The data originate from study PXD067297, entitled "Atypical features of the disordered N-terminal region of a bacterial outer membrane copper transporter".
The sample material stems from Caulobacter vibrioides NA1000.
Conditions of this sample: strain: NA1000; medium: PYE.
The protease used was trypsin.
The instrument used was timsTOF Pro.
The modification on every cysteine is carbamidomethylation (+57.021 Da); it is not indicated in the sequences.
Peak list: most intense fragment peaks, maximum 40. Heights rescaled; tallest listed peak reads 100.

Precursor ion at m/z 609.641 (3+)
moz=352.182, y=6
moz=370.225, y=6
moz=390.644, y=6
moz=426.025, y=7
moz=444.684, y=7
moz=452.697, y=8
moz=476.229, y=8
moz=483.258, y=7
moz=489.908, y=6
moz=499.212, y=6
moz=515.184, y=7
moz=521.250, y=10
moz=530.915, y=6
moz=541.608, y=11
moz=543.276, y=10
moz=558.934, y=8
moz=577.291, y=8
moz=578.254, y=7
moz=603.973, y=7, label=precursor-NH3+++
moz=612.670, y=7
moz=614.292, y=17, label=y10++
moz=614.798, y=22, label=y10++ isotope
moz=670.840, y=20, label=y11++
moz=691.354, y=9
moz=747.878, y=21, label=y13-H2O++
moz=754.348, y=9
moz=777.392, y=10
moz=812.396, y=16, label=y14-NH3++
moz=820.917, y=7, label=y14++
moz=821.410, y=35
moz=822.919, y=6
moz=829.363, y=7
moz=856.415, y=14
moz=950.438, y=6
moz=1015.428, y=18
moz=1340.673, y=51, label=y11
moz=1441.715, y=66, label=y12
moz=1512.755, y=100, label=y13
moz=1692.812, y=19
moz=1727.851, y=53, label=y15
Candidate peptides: {"VSQATLNQFSAEYRGR": 0.90}
Chemical formula: C78H123N25O26; Matched intensity: 58%; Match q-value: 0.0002; Residues whose order the peaks leave open: N7-R16